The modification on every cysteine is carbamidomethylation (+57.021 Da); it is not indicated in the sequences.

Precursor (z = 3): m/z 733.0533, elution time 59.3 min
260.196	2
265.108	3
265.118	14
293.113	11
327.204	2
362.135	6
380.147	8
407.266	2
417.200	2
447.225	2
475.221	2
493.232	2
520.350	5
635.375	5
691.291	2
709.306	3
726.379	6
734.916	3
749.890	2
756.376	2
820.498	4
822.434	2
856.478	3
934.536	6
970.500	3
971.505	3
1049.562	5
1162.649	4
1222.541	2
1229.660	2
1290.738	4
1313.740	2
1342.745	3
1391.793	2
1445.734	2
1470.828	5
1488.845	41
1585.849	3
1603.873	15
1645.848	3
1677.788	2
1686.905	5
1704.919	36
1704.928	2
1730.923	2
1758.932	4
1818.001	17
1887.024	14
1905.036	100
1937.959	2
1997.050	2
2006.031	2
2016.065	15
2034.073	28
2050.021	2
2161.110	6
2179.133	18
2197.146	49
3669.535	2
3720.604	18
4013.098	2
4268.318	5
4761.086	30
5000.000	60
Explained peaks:
260.196,y2
407.266,y3
520.350,y4
635.375,y5
820.498,y7
934.536,y8
1049.562,y9
1162.649,y10
1290.738,y11
1391.793,y12
1488.845,y13
1603.873,y14
1704.919,y15
1818.001,y16
1905.036,y17
2034.073,y18
293.113,b2
380.147,b3
493.232,b4
709.306,b6
1677.788,b15
1937.959,b17
1470.828,y13-18
1585.849,y14-18
1686.905,y15-18
1887.024,y17-18
2016.065,y18-18
362.135,b3-18
475.221,b4-18
691.291,b6-18
265.118,a2
2197.146,parent
327.204,PTK internal
417.200,SLTD internal
Leading candidate: YESLTDPTKLDNGKDLFIK (0.99)
Formula: C99H157N23O33 | Calculated mass: 2196.1314 Da | Bond coverage: 16 of 18 | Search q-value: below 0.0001 | Observed mass: 2196.138 Da

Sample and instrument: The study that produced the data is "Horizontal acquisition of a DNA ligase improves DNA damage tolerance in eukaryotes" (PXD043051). The biological material was derived from Adineta vaga. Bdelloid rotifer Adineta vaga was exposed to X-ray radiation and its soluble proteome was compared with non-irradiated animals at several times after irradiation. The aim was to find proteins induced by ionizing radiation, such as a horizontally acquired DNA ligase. Conditions of this sample: material: whole animal soluble protein extract. The proteins were cleaved with trypsin. Instrument: timsTOF Pro.